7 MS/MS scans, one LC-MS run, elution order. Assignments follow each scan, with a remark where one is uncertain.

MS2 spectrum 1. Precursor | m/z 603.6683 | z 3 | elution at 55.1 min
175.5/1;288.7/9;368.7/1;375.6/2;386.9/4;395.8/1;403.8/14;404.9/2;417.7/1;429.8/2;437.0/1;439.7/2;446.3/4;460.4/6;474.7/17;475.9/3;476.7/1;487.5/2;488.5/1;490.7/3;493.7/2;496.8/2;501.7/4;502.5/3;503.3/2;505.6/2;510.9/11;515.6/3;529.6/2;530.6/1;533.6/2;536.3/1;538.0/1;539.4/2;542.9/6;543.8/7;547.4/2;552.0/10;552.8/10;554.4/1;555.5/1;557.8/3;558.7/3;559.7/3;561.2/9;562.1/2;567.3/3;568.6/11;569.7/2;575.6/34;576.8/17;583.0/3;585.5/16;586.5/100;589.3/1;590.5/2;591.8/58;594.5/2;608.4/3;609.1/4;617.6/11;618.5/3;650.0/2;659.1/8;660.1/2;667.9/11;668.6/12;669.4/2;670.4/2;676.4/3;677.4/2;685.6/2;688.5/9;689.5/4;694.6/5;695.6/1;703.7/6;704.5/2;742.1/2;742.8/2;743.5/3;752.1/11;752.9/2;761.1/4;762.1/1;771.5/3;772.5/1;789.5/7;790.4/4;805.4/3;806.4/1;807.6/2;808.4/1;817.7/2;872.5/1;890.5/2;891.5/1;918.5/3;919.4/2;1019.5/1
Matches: {"SPAHLVAELTTLTADLR selected as M+1": "confident"}
Assigned peaks: 575.6 -> y5, 688.5 -> y6 +L, 789.5 -> y7 +T, 890.5 -> y8 +T, 676.4 -> b7, 805.4 -> b8 +E, 561.2 -> b11(2+) +LTT, 617.6 -> b12(2+) +L, 667.9 -> b13(2+) +T, 703.7 -> b14(2+) +A, 761.1 -> b15(2+) +D, 568.6 -> y16-H2O(3+), 552.0 -> b11-H2O(2+), 752.1 -> b15-H2O(2+), 576.8 -> y5+i, 677.4 -> b7+i, 689.5 -> y6+i, 790.4 -> y7+i, 806.4 -> b8+i, 891.5 -> y8+i

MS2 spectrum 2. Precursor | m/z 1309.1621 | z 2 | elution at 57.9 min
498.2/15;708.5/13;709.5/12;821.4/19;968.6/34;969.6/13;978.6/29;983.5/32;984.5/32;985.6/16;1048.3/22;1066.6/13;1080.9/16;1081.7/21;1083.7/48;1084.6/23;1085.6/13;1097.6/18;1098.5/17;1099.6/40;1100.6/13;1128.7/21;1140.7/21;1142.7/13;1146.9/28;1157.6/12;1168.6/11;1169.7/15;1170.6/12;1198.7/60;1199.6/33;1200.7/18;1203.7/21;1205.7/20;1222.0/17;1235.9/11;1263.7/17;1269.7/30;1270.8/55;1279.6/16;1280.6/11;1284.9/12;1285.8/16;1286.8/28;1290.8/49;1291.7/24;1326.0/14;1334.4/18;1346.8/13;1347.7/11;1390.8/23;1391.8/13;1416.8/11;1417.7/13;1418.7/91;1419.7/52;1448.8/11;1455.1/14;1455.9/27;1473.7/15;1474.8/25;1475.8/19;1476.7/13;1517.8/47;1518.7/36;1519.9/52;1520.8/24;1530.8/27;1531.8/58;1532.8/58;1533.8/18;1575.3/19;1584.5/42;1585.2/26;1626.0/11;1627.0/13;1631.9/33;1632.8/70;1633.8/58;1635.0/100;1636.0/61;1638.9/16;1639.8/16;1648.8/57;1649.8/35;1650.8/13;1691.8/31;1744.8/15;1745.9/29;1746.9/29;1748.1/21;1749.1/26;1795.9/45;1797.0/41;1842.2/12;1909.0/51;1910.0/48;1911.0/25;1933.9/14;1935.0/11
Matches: {"KMGYEVLFMVDPIDEYAVQQLK selected as M+1": "probable"}
Assigned peaks: 978.6 -> y8, 1418.7 -> y12, 1517.8 -> y13 +V, 1648.8 -> y14 +M, 1795.9 -> y15 +F, 1909.0 -> y16 +L, 708.5 -> b6, 821.4 -> b7 +L, 968.6 -> b8 +F, 1099.6 -> b9 +M, 1198.7 -> b10 +V, 1638.9 -> b14, 969.6 -> b8+i, 1100.6 -> b9+i, 1199.6 -> b10+i, 1419.7 -> y12+i, 1518.7 -> y13+i, 1639.8 -> b14+i, 1649.8 -> y14+i, 1797.0 -> y15+i, 1910.0 -> y16+i

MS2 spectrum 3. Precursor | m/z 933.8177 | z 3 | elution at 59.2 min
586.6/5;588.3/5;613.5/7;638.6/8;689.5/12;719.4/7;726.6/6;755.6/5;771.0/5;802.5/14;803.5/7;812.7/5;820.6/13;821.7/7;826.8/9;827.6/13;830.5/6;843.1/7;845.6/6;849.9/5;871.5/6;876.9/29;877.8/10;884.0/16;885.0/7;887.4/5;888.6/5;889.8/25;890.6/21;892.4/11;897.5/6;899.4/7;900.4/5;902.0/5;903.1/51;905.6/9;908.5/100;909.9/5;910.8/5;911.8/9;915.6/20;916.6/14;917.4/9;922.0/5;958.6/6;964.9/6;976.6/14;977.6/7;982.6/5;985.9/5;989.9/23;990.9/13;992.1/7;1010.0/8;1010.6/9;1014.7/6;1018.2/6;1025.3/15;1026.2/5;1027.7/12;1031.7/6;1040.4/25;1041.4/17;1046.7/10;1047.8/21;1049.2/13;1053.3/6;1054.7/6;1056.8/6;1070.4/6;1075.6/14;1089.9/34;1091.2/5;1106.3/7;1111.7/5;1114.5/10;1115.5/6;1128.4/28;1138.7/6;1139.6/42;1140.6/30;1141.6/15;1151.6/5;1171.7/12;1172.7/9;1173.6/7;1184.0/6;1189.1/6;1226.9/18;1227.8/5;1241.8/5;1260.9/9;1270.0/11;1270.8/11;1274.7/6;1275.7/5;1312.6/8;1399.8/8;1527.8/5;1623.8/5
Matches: {"QGFVLTC(cam)VAYPTSDIVILTDQESKL selected as M+2": "probable"}
Assigned peaks: 719.4 -> y6, 820.6 -> y7 +T, 1046.7 -> y9 +IL, 911.8 -> y16(2+), 905.6 -> b8, 976.6 -> b9 +A, 1139.6 -> b10 +Y, 876.9 -> b16(2+), 989.9 -> b18(2+) +IL, 1040.4 -> b19(2+) +T, 1270.0 -> b23(2+), 802.5 -> y7-H2O, 915.6 -> y8-H2O, 958.6 -> b9-H2O, 1260.9 -> b23-H2O(2+), 821.7 -> y7+i, 916.6 -> y8-H2O+i, 977.6 -> b9+i, 1140.6 -> b10+i

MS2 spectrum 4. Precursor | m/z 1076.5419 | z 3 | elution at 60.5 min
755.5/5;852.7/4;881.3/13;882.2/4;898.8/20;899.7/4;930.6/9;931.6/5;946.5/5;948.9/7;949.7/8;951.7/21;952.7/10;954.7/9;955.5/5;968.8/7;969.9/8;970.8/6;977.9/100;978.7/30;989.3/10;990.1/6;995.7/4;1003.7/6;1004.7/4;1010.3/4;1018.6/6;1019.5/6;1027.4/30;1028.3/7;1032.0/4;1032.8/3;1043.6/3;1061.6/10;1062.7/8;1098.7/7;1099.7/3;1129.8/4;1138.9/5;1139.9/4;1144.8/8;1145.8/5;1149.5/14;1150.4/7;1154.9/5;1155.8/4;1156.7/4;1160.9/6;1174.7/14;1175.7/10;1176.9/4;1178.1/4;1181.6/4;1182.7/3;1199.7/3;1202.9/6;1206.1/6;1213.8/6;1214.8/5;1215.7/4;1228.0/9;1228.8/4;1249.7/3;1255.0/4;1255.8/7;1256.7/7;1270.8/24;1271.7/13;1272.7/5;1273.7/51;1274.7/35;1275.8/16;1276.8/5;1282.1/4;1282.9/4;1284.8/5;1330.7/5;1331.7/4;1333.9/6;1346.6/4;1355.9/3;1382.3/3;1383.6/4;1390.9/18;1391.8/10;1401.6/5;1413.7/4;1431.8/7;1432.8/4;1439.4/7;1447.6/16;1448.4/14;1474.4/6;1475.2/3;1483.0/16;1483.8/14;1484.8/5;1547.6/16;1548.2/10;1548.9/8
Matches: {"ISDSDPTTLMLVGTPVDTLGDFPVSVTYSAK selected as M+1": "confident"}
Assigned peaks: 755.5 -> y7, 951.7 -> y9 +PV, 1098.7 -> y10 +F, 1270.8 -> y12 +GD, 898.8 -> y17(2+), 977.9 -> y19(2+) +GT, 1027.4 -> y20(2+) +V, 1149.5 -> y22(2+) +ML, 930.6 -> b9, 1061.6 -> b10 +M, 1174.7 -> b11 +L, 1273.7 -> b12 +V, 1330.7 -> b13 +G, 1431.8 -> b14 +T, 1447.6 -> y28-H2O(2+), 1043.6 -> b10-H2O, 1255.8 -> b12-H2O, 1228.0 -> b24-H2O(2+), 931.6 -> b9+i, 952.7 -> y9+i, 1062.7 -> b10+i, 1099.7 -> y10+i, 1175.7 -> b11+i, 1256.7 -> b12-H2O+i, 1271.7 -> y12+i, 1274.7 -> b12+i, 1331.7 -> b13+i, 1432.8 -> b14+i

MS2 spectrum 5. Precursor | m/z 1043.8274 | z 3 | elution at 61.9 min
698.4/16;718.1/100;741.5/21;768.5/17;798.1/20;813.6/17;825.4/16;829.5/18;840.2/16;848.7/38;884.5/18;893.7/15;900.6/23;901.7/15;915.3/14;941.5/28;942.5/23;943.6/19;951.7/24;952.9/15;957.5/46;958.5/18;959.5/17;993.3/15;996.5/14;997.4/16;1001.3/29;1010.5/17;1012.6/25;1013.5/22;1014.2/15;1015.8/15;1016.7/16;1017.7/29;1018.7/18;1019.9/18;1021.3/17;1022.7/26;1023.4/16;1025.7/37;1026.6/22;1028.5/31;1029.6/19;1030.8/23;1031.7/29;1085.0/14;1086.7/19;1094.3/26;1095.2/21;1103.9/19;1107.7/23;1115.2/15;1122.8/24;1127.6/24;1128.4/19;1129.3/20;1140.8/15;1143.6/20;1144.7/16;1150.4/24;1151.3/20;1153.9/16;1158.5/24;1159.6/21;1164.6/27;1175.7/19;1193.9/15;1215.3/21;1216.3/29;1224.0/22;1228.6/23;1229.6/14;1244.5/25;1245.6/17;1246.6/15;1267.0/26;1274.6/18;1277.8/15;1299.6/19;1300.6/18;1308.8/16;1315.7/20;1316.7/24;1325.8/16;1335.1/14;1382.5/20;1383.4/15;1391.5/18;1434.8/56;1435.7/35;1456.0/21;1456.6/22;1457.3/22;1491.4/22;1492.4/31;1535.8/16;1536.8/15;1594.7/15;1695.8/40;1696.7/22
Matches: {"VHTMAVPIVSELADMFAATDAGAMTTMM(ox)AK selected as M+2": "possible", "VHTMAVPIVSELADMFAATDAGAMTTM(ox)MAK selected as M+2": "possible", "VHTMAVPIVSELADMFAATDAGAM(ox)TTMMAK selected as M+2": "unlikely"}
Same sequence; the site is what is uncertain.
Assigned peaks (best match): 698.4 -> y6, 829.5 -> y7 +M, 900.6 -> y8 +A, 957.5 -> y9 +G, 1028.5 -> y10 +A, 1143.6 -> y11 +D, 1244.5 -> y12 +T, 1315.7 -> y13 +A, 1164.6 -> b11, 1277.8 -> b12 +L, 1594.7 -> b15 +ADM, 798.1 -> b15(2+), 993.3 -> b19(2+), 1316.7 -> b26(2+), 1382.5 -> b27(2+) +M, 1456.0 -> b28(2+) +M(ox), 1491.4 -> b29(2+) +A, 901.7 -> y8+i, 958.5 -> y9+i, 1029.6 -> y10+i, 1144.7 -> y11+i, 1245.6 -> y12+i

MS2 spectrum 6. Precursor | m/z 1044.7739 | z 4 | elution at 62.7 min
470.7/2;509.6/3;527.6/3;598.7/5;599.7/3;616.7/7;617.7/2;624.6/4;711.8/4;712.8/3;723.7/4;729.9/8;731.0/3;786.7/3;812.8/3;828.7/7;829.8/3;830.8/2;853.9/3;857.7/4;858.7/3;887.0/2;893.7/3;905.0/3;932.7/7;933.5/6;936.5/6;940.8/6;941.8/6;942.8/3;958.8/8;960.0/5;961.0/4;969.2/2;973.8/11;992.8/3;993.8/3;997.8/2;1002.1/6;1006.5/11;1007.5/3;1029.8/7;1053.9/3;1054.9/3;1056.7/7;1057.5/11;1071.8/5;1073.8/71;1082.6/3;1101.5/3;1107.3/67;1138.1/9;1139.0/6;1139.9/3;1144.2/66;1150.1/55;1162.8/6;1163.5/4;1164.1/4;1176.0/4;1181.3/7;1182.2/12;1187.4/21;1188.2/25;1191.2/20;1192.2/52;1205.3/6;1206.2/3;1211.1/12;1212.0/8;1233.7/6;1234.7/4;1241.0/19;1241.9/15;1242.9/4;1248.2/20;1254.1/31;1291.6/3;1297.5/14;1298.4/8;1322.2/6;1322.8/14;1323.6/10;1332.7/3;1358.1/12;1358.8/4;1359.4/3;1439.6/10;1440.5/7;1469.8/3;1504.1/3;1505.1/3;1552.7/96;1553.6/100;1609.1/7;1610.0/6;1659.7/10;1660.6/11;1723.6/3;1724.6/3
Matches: {"TAIMQAIQTLPEYAYVGLVTFGTHVHVYELGFTEC(cam)SK selected as M+2": "confident"}
Assigned peaks: 1332.7 -> y11, 1469.8 -> y12 +H, 1056.7 -> y18(2+), 1191.2 -> y21(2+) +GLV, 1241.0 -> y22(2+) +V, 1322.2 -> y23(2+) +Y, 1358.1 -> y24(2+) +A, 1439.6 -> y25(2+) +Y, 1659.7 -> y29(2+), 1187.4 -> y31(3+) +IQ, 1297.5 -> b12, 1182.2 -> y21-H2O(2+), 973.8 -> b18-H2O(2+), 1073.8 -> b20-H2O(2+), 1552.7 -> y27(2+) or b28(2+), 1298.4 -> b12+i

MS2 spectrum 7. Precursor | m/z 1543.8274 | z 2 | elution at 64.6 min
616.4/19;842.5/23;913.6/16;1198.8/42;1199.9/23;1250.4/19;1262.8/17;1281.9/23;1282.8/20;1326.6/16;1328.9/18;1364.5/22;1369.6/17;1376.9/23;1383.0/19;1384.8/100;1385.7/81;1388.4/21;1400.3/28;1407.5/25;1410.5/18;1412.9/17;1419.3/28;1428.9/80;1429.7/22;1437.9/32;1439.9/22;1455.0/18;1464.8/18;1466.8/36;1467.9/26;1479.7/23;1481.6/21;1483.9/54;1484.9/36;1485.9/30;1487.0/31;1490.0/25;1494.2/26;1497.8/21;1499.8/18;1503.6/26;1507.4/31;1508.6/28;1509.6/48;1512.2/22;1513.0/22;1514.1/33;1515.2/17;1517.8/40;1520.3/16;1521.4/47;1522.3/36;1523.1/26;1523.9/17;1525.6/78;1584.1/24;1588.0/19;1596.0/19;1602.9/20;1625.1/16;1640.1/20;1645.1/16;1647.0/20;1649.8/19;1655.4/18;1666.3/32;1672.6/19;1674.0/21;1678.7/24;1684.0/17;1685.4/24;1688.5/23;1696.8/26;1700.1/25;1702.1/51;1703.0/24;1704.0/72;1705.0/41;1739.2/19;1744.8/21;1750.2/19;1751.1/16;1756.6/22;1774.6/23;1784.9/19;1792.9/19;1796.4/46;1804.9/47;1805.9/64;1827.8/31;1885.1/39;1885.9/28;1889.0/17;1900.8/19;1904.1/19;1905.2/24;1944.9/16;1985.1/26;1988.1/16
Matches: {"AAALTAAAAVEELVTGYVGEGDLALIEAQLR selected as M+1": "probable"}
Assigned peaks: 616.4 -> y5, 842.5 -> y7 +LI, 913.6 -> y8 +A, 1198.8 -> y11 +GDL, 1384.8 -> y13 +GE, 1483.9 -> y14 +V, 1647.0 -> y15 +Y, 1704.0 -> y16 +G, 1804.9 -> y17 +T, 1904.1 -> y18 +V, 1281.9 -> b14, 1383.0 -> b15 +T, 1439.9 -> b16 +G, 1602.9 -> b17 +Y, 1702.1 -> b18 +V, 1466.8 -> y14-NH3, 1684.0 -> b18-H2O, 1674.0 -> a18, 1199.9 -> y11+i, 1282.8 -> b14+i, 1385.7 -> y13+i, 1467.9 -> y14-NH3+i, 1484.9 -> y14+i, 1703.0 -> b18+i, 1705.0 -> y16+i, 1805.9 -> y17+i, 1905.2 -> y18+i

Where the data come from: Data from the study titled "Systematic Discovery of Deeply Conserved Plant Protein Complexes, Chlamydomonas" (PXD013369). The analysed material came from Chlamydomonas reinhardtii. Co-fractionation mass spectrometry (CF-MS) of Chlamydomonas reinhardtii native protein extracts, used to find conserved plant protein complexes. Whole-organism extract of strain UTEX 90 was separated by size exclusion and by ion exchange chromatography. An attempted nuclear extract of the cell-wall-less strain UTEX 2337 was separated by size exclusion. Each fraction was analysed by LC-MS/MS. Conditions of this sample: run type: fraction series; material: whole cells; fraction: 50. Protein cleavage by trypsin. Fragmentation used: CID. Low-resolution MS/MS; allow 0.5 m/z on fragment masses.